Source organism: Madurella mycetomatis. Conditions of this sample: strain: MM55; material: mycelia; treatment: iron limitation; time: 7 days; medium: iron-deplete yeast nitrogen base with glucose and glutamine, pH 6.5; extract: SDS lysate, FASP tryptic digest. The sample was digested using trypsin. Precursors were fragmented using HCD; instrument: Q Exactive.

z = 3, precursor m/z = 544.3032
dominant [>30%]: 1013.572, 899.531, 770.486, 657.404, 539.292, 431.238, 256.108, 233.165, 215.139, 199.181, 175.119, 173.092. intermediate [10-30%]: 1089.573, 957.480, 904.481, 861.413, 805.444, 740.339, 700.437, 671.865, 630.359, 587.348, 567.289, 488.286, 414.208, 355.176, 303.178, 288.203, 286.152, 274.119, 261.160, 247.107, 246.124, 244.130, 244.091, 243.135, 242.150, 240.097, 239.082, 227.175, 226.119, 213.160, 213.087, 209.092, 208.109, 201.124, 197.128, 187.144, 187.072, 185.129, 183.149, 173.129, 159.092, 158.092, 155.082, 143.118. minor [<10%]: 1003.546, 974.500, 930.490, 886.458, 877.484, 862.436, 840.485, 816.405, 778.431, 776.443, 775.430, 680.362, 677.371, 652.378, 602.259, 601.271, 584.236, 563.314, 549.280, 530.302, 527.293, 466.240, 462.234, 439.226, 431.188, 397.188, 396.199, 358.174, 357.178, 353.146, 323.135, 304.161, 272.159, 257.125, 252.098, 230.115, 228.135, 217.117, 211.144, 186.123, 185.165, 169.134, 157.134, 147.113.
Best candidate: LFNDKNELLLQQR - 99%
PTMs: none
Calculated monoisotopic mass: 1629.8839 Da
Mass error: +2.4 ppm
Explained intensity: 31%
Bond coverage: 8 of 12
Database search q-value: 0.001
From protein: isopentenyl-diphosphate Delta-isomerase (MMYC01_205914, A0A175W387)
Position in protein: 84-96
Measured neutral mass: 1629.888 Da
Peptide ends: one end was not made by the enzyme
Peaks accounted for:
158.09  y1-NH3
175.12  y1
233.17  a2
261.16  b2
286.15  y2-NH3
303.18  y2
357.18  int. NEL
358.17  b3-NH3
414.21  y3-NH3
431.24  y3
527.29  y4-NH3
657.40  y5
677.37  y11-NH3²⁺
770.49  y6
861.41  b7
899.53  y7
957.48  b8-NH3
974.50  b8
1013.57  y8